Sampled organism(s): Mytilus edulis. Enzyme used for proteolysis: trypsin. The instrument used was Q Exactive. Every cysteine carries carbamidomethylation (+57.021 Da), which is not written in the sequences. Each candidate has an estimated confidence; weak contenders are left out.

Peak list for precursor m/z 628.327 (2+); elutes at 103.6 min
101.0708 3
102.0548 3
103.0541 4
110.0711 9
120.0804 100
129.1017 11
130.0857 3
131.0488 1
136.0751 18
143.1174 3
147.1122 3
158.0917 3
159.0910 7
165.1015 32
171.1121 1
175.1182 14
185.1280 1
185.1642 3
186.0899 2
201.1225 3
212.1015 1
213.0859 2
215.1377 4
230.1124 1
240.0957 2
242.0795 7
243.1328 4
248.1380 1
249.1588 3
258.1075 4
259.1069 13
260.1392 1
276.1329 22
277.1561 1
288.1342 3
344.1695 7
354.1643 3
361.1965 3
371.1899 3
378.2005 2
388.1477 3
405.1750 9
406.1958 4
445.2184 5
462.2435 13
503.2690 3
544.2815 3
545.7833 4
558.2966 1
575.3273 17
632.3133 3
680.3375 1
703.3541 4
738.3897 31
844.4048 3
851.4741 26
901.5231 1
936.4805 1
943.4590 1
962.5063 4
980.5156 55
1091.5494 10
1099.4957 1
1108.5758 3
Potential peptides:
- FQELYITWR (confidence 0.99)
Modifications: none
Calculated monoisotopic mass: 1254.6397 Da
Share of listed intensity explained: 78%
Backbone bonds with an ion: 8 of 8
Measured neutral mass: 1254.639 Da
Labelled peaks: 120.0804 [Imm-F], 980.5156 [y7], 738.3897 [y5], 851.4741 [y6], 276.1329 [b2], 136.0751 [Imm-Y], 575.3273 [y4], 175.1182 [y1], 462.2435 [y3], 259.1069 [b2-17], 1091.5494 [y8-17], 405.1750 [b3], 159.0910 [Imm-W], 344.1695 [y2-17], 445.2184 [y3-17], 243.1328 [int EL], 545.7833 [y8-18^2], 962.5063 [y7-18], 406.1958 [int ELY], 215.1377 [int IT], 258.1075 [int QE], 361.1965 [y2], 288.1342 [int TW], 158.0917 [y1-17], 102.0548 [Imm-E], 388.1477 [b3-17], 101.0708 [Imm-Q], 371.1899 [int QEL], 1108.5758 [y8], 378.2005 [int YIT], 240.0957 [int QE-18], 260.1392 [int TW-28], 558.2966 [y4-17], 230.1124 [int QE-28], 248.1380 [a2]